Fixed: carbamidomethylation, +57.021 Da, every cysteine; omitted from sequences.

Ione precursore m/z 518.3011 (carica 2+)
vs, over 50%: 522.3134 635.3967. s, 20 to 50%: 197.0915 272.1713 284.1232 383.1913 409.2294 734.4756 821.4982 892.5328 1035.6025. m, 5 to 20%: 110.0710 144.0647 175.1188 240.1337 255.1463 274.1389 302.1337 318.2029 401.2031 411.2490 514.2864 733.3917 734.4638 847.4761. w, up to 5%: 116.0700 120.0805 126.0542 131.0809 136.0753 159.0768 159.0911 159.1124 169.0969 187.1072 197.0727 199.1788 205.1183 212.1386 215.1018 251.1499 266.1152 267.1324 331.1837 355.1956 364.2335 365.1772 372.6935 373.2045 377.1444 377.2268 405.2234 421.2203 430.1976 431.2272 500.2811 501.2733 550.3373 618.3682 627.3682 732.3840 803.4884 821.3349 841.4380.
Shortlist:
1. (ac)-TASVLLHPR (0.99)
Calculated mass: 1034.5873 Da
Precursor mass error: +0.4 ppm
Intensity explained: 79%
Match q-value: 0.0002
Neutral mass: 1034.588 Da
Residues the ladder does not order: none
Peak assignments:
110.0710 H immonium
116.0700 a1+
131.0809 internal-AS-CO
144.0647 b1+
159.0768 internal-AS
175.1188 y1+
187.1072 a2+
197.0915 b2-H2O+
215.1018 b2+
251.1499 internal-LH
255.1463 y2-NH3+
272.1713 y2+
274.1389 a3+
284.1232 b3-H2O+
302.1337 b3+
318.2029 y5++
364.2335 internal-LLH
373.2045 a4+
383.1913 b4-H2O+
401.2031 b4+
409.2294 y3+
411.2490 y7++
514.2864 b5+
522.3134 y4+
618.3682 y5-NH3+
627.3682 b6+
635.3967 y5+
734.4638 y6+
803.4884 y7-H2O+
821.4982 y7+
892.5328 y8+

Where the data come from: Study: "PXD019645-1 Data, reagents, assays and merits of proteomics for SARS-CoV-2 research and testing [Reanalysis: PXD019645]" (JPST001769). Peptides were generated by digestion with trypsin. The instrument in this experiment was Orbitrap Fusion Lumos.